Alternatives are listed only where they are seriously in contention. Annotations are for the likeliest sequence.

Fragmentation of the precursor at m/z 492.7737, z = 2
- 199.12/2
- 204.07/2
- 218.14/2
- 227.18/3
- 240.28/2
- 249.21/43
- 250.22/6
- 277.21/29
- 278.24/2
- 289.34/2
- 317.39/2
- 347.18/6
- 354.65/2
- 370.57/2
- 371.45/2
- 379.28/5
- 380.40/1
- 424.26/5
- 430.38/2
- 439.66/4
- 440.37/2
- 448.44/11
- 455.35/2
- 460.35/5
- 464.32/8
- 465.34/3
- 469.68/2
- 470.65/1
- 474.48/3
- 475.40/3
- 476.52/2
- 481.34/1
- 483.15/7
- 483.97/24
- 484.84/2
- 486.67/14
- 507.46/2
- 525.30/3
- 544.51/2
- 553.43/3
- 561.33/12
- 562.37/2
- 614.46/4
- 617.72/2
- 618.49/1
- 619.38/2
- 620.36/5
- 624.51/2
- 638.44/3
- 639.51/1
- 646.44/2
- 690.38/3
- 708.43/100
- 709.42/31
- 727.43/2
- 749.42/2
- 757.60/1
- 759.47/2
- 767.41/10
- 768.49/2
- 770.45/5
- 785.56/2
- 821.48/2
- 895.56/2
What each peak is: y2 at 218.14 | y3 at 347.18 | y4 at 460.35 | y5 at 561.33 | y6 at 708.43 | y7 at 821.48 | b2 at 277.21 | b3 at 424.26 | b4 at 525.30 | b5 at 638.44 | b6 at 767.41 | b7++ at 448.44 | y6-H2O at 690.38 | b5-H2O at 620.36 | b6-H2O at 749.42 | a2 at 249.21 | prec-H2O++ at 483.97 | y5 isotope at 562.37 | b5 isotope at 639.51 | y6 isotope at 709.42 | b6 isotope at 768.49
Ranking:
#1 YIFTIEKA [very strong, 99%]
Molecular formula: C48H73N9O13
Error: +0.1 ppm
Intensity explained: 71%
Bond coverage: 7 of 7
Order not shown by the fragments: none

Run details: Species in the dataset: Bathymodiolus thermophilus and Bathymodiolus azoricus. Recorded for this sample: material: gill tissue. Digestion of the proteins employed trypsin. Fragments were measured at unit resolution, so match them within 0.5 m/z.